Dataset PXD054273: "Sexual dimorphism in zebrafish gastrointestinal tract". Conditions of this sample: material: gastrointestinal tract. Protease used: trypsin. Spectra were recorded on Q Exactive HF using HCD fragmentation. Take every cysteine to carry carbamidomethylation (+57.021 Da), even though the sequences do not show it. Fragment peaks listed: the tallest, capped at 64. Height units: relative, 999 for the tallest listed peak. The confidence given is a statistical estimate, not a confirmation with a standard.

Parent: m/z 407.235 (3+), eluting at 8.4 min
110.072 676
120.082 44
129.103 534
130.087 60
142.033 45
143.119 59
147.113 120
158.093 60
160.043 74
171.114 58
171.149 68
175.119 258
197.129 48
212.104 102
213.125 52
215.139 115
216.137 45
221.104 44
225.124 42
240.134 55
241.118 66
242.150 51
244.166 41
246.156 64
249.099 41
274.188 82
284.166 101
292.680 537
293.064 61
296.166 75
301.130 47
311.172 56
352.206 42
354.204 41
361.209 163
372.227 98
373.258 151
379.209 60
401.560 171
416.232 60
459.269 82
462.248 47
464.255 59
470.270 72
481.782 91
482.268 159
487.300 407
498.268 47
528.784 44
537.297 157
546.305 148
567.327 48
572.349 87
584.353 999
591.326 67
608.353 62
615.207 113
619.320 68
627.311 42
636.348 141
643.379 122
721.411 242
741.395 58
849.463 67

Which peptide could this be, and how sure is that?
KELQHPNVVR
ID confidence: very strong, 99%

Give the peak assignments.
y5 (584.353), immonium H (110.072), y5^2 (292.680), y4 (487.300), y1 (175.119), y6 (721.411), parent-NH3^3 (401.560), y6^2 (361.209), y9-H2O^2 (537.297), y3 (373.258), y9^2 (546.305), b5 (636.348), internal PN (212.104), y5-NH3^2 (284.166), y8^2 (481.782), y2 (274.188), y4-NH3 (470.270), b5-NH3 (619.320), y7 (849.463), b2-NH3 (241.118), a5 (608.353), internal LQH (379.209), y1-NH3 (158.093), internal PNV (311.172), b2-H2O (240.134), internal LQ (242.150), y5-NH3 (567.327), b3-NH3 (354.204)

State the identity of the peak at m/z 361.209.
The peak at m/z 361.209 belongs to y6^2, i.e. the last 6 residues (HPNVVR), charge 2+.

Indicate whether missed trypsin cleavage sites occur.
The chain stayed uncut after K1, which makes 1.